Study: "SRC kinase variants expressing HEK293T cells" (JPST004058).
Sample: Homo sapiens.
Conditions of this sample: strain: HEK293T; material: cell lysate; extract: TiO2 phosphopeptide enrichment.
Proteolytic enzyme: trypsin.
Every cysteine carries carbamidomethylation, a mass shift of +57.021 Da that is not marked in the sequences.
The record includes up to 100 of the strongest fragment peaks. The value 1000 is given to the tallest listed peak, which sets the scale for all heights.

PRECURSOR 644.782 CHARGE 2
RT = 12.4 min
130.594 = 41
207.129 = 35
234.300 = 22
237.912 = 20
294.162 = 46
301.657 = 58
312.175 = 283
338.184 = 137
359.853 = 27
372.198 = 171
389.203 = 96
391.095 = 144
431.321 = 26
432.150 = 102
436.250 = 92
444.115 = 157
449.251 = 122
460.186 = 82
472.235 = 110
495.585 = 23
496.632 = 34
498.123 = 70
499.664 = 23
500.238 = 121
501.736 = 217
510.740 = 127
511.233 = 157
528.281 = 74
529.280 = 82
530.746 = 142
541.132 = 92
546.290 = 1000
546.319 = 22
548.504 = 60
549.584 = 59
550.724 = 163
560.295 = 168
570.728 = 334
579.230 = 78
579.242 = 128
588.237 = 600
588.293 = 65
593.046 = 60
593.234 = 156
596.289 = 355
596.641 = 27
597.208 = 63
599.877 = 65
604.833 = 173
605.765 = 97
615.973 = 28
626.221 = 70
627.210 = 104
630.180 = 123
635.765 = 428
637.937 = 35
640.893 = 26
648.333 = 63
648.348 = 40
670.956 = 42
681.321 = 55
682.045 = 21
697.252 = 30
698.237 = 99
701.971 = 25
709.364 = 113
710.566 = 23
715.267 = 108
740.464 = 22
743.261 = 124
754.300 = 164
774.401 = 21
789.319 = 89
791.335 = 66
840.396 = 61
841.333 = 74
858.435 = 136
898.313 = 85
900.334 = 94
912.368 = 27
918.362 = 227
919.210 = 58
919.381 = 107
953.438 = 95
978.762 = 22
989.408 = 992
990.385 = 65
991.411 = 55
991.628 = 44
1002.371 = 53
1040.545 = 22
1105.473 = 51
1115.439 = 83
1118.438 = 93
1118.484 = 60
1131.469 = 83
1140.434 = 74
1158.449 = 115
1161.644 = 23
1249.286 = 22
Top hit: LGEAEY[Phospho]PHHR, confident
Modifications: phosphorylation on Y6; Elemental formula: C53H78N17O19P; Calculated monoisotopic mass: 1287.5398 Da; Intensity explained: 42%; Cleavages seen: 7 of 9; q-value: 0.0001
Fragment assignments: 312.175 y2; 444.115 internal AEY[Phospho]; 500.238 b5; 528.281 y4-H2O; 546.290 y4; 550.724 y8-H2O 2+; 579.230 y9-H2O 2+; 588.237 y9 2+; 635.765 p-H2O 2+; 715.267 a6; 743.261 b6; 789.319 y5; 900.334 y6-H2O; 918.362 y6; 989.408 y7; 1118.438 y8; 1158.449 y9-NH3